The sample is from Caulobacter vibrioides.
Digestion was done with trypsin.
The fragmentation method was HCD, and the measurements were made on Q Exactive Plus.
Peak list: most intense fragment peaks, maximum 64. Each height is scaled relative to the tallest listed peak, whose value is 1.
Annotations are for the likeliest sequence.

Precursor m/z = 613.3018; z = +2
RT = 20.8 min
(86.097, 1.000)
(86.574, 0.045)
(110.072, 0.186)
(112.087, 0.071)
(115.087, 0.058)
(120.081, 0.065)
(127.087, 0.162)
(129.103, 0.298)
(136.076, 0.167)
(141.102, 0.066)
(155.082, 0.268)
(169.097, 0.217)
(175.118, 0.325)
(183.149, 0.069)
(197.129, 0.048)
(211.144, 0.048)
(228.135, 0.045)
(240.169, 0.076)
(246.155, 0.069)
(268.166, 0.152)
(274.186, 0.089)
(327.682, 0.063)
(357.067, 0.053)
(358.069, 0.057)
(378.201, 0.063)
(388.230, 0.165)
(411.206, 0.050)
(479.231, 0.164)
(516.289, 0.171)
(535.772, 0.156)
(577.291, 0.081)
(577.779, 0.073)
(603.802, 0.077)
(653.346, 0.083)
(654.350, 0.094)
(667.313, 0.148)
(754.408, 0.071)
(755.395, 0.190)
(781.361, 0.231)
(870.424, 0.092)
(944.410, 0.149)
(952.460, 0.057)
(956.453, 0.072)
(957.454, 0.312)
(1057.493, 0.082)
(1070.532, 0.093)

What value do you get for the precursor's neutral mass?
It is 1224.589 Da, since (m/z − 1.00728) × 2 gives that value.

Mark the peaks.
175.12 y1 +R, 667.31 y7, 781.36 y8 +N, 944.41 y9 +Y, 1057.49 y10 +L, 577.78 y11 2+ +P, 169.10 b2 +AP, 141.10 a2, 86.10 L/I immonium, 112.09 R-NH3 immonium, 136.08 Y immonium

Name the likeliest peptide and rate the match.
APLYNGASYGGR
ID confidence: 0.99

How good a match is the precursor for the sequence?
The calculated m/z comes out at 613.3016, for an error of +0.3 ppm.

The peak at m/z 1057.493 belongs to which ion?
m/z 1057.493 represents y10, namely the last 10 residues (LYNGASYGGR), charge 1+.